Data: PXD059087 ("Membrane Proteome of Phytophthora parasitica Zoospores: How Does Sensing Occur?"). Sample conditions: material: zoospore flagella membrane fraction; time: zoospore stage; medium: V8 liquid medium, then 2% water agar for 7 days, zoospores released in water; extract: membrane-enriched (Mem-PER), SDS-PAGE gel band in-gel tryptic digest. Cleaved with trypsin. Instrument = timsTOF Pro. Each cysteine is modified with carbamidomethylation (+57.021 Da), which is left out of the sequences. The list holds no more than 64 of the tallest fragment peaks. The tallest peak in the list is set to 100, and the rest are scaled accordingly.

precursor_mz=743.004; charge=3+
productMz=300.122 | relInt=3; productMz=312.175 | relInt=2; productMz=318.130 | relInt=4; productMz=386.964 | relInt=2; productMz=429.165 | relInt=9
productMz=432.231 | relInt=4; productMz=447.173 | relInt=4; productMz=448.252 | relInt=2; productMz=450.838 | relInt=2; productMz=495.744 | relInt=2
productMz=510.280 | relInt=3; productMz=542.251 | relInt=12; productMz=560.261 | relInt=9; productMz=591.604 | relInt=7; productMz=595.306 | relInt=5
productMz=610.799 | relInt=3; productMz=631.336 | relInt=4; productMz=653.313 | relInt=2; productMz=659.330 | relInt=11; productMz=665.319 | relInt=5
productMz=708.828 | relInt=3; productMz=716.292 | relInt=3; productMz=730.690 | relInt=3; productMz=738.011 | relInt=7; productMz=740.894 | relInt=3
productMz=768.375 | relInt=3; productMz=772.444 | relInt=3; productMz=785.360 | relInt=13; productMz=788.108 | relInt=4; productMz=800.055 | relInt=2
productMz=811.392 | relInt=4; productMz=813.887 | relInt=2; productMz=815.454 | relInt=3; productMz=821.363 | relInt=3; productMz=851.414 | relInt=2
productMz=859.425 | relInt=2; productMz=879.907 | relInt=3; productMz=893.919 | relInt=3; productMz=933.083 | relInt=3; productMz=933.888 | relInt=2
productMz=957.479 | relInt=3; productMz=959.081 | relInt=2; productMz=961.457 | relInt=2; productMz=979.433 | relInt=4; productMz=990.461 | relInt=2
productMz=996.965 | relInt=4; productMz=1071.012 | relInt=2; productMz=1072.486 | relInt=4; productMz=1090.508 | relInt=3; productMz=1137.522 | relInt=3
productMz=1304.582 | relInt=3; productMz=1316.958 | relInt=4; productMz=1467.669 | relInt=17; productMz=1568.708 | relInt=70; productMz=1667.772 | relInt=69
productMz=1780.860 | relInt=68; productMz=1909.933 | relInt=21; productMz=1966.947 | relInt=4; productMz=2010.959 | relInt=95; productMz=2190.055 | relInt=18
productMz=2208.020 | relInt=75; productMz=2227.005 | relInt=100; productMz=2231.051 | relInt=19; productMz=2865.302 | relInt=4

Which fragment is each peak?
432.23  y4
961.46  y9
1090.51  y10
1304.58  y12
1467.67  y13
1568.71  y14
1667.77  y15
1780.86  y16
1909.93  y17
2010.96  y18
318.13  b3
447.17  b4
560.26  b5
659.33  b6
1137.52  b10
1072.49  y10-18
996.97  y18-18^2
300.12  b3-18
429.17  b4-18
542.25  b5-18

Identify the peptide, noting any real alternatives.
SETELVTYDVEGHTYAPMGK (90%)

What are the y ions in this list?
y4, y9, y10, y12, y13, y14, y15, y16, y17 and y18.

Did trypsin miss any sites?
None present.

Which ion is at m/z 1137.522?
m/z 1137.522, ion b10, the first 10 residues (SETELVTYDV), charge 1+.